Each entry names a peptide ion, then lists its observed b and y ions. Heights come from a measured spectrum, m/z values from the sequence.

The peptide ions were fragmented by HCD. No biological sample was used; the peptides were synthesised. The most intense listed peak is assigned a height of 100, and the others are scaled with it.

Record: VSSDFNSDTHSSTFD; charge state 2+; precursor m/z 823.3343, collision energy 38
* 134.045 : 16 (y_1)
* 187.108 : 100 (b_2)
* 281.113 : 66 (y_2)
* 389.167 : 25 (b_4)
* 629.255 : 8 (y_11 2+)
* 693.284 : 62 (y_6)
* 794.332 : 37 (y_7)
* 909.358 : 15 (y_8)
* 996.391 : 30 (y_9)
* 1110.433 : 26 (y_10)

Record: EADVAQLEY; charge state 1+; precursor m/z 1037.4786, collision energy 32
* 182.081 : 9 (y_1)
* 201.087 : 18 (b_2)
* 311.124 : 7 (y_2)
* 316.114 : 100 (b_3)
* 415.182 : 59 (b_4)
* 424.208 : 14 (y_3)
* 486.219 : 66 (b_5)
* 552.266 : 6 (y_4)
* 614.278 : 48 (b_6)
* 727.362 : 25 (b_7)
* 856.405 : 3 (b_8)

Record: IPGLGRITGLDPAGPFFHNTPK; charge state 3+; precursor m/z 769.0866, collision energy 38
* 147.113 : 35 (y_1)
* 211.144 : 18 (b_2)
* 244.166 : 70 (y_2)
* 268.166 : 22 (b_3)
* 345.213 : 36 (y_3)
* 433.266 : 7 (b_9 2+)
* 445.730 : 10 (y_7 2+)
* 459.256 : 28 (y_4)
* 494.256 : 28 (y_8 2+)
* 522.767 : 23 (y_9 2+)
* 547.322 : 10 (b_11 2+)
* 558.285 : 18 (y_10 2+)
* 594.372 : 8 (b_6)
* 596.315 : 49 (y_5)
* 606.812 : 18 (y_11 2+)
* 743.383 : 44 (y_6)
* 865.525 : 28 (b_9)
* 890.452 : 24 (y_7)
* 978.609 : 6 (b_10)
* 987.505 : 40 (y_8)
* 1044.526 : 47 (y_9)
* 1093.636 : 100 (b_11)
* 1115.563 : 21 (y_10)
* 1212.616 : 26 (y_11)
* 1318.748 : 6 (b_14)

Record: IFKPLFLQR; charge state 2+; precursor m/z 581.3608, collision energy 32
* 175.119 : 6 (y_1)
* 261.160 : 4 (b_2)
* 303.178 : 2 (y_2)
* 387.237 : 7 (y_6 2+)
* 451.285 : 17 (y_7 2+)
* 524.819 : 2 (y_8 2+)
* 563.330 : 6 (y_4)
* 676.414 : 5 (y_5)
* 773.467 : 100 (y_6)
* 901.562 : 11 (y_7)
* 1048.630 : 2 (y_8)

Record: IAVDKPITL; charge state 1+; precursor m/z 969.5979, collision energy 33
* 185.128 : 100 (b_2)
* 233.150 : 19 (y_2)
* 284.197 : 25 (b_3)
* 346.234 : 4 (y_3)
* 399.224 : 84 (b_4)
* 443.286 : 52 (y_4)
* 527.319 : 33 (b_5)
* 571.381 : 29 (y_5)
* 624.372 : 28 (b_6)
* 686.408 : 15 (y_6)
* 737.456 : 26 (b_7)
* 785.477 : 10 (y_7)
* 838.503 : 17 (b_8)

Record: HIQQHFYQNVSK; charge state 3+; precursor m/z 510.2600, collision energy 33
* 147.113 : 44 (y_1)
* 234.145 : 74 (y_2)
* 251.150 : 54 (b_2)
* 322.667 : 85 (b_5 2+)
* 333.213 : 10 (y_3)
* 369.693 : 2 (y_6 2+)
* 379.209 : 11 (b_3)
* 396.201 : 45 (b_6 2+)
* 443.227 : 4 (y_7 2+)
* 447.256 : 17 (y_4)
* 477.733 : 35 (b_7 2+)
* 507.267 : 53 (b_4)
* 511.756 : 15 (y_8 2+)
* 541.762 : 70 (b_8 2+)
* 575.315 : 19 (y_5)
* 575.786 : 2 (y_9 2+)
* 598.783 : 100 (b_9 2+)
* 639.815 : 8 (y_10 2+)
* 644.326 : 36 (b_5)
* 648.318 : 16 (b_10 2+)
* 691.834 : 3 (b_11 2+)
* 696.357 : 19 (y_11 2+)
* 738.378 : 48 (y_6)
* 791.395 : 11 (b_6)
* 885.446 : 28 (y_7)
* 954.458 : 7 (b_7)
* 1022.505 : 7 (y_8)
* 1082.517 : 2 (b_8)
* 1150.564 : 2 (y_9)
* 1196.560 : 2 (b_9)

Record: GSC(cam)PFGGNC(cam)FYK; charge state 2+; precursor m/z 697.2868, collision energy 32
* 145.061 : 3 (b_2)
* 147.113 : 13 (y_1)
* 305.091 : 9 (b_3)
* 310.176 : 12 (y_2)
* 402.144 : 1 (b_4)
* 423.184 : 1 (y_7 2+)
* 457.245 : 5 (y_3)
* 496.718 : 2 (y_8 2+)
* 545.245 : 35 (y_9 2+)
* 549.213 : 1 (b_5)
* 617.275 : 12 (y_4)
* 625.260 : 11 (y_10 2+)
* 731.318 : 4 (y_5)
* 788.340 : 13 (y_6)
* 845.361 : 60 (y_7)
* 992.429 : 33 (y_8)
* 1089.482 : 100 (y_9)
* 1249.513 : 1 (y_10)